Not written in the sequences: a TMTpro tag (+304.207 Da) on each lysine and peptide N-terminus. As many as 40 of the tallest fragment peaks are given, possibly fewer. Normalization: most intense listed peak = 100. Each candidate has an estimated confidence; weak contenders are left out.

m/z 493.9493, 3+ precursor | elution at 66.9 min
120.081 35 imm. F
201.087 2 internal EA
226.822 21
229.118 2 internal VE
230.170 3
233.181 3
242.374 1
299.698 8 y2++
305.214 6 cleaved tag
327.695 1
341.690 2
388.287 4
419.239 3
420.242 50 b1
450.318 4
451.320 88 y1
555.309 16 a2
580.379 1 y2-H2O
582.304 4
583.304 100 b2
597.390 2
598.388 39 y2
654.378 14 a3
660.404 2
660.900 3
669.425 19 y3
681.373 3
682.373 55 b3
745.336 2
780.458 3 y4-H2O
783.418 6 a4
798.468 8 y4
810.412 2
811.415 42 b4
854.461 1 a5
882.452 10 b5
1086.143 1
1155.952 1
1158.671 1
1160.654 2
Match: DYVEAFK
Probability correct: 99%
Alternatives: none
PTMs: only the fixed ones; Molecular formula: C57[13C]14H108N10[15N]4O19; Calculated monoisotopic mass: 1478.8266 Da; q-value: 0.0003; Protein match: Mpl protein (mpl, Q6MLQ5); Species: Bdellovibrio bacteriovorus; Order not fixed by the main ion series: none

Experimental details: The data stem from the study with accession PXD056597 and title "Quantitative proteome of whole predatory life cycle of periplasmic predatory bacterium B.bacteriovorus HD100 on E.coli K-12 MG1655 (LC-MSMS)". The specimen is from Bdellovibrio bacteriovorus HD100. Recorded for this sample: strain: HD100 and K-12 MG1655; material: cell pellet; genotype: wild type; medium: Ca/HEPES buffer. Protease: trypsin. The measurements were made on Orbitrap Fusion Lumos.